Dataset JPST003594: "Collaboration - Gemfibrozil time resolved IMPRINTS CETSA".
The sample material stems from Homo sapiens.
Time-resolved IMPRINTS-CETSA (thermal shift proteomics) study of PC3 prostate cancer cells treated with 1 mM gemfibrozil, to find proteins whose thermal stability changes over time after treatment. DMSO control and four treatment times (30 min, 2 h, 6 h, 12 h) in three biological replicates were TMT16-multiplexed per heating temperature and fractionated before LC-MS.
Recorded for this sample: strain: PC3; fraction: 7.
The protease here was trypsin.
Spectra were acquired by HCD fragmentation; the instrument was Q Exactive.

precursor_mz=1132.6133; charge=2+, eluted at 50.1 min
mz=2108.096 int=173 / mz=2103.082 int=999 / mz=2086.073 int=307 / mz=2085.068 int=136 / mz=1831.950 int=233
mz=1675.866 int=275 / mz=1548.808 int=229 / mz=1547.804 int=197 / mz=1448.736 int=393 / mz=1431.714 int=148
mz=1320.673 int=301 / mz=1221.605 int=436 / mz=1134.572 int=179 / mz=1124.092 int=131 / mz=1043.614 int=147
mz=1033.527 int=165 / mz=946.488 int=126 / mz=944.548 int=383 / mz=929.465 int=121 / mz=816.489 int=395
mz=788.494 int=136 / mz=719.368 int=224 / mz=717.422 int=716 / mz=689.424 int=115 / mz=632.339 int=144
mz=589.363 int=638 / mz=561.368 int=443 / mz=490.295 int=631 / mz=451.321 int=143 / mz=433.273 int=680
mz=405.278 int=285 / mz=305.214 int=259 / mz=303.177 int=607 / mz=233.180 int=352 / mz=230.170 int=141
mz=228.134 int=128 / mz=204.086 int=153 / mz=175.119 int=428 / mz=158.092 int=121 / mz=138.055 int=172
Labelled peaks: 175.119 [y1], 303.177 [y3], 632.339 [y6], 719.368 [y7], 946.488 [y9], 1033.527 [y10], 1134.572 [y11], 1221.605 [y12], 1320.673 [y13], 1448.736 [y14], 1547.804 [y15], 1675.866 [y16], 1831.950 [y18], 433.273 [b1], 490.295 [b2], 589.363 [b3], 717.422 [b4], 816.489 [b5], 944.548 [b6], 1043.614 [b7], 158.092 [y1-NH3], 929.465 [y9-NH3], 1431.714 [y14-NH3], 405.278 [a1], 561.368 [a3], 689.424 [a4], 788.494 [a5], 1124.092 [prec-NH3^2], 228.134 [int(VQ)], 305.214 [whole tag], 1548.808 [y15 13C]
Leading candidate: (+304.21)-QGVQVQVSTSNISSLEGAR [near certain, 99%]
Modifications: a TMTpro tag on the N-terminus; Calculated mass: 2263.2093 Da; Matched intensity: 79%; Bonds covered: 14 of 18; Protein: Fatty acid synthase (FASN, P49327); Protein's organism: Homo sapiens; Stretches of unproven order: N11-I12, S14-E16, G17-A18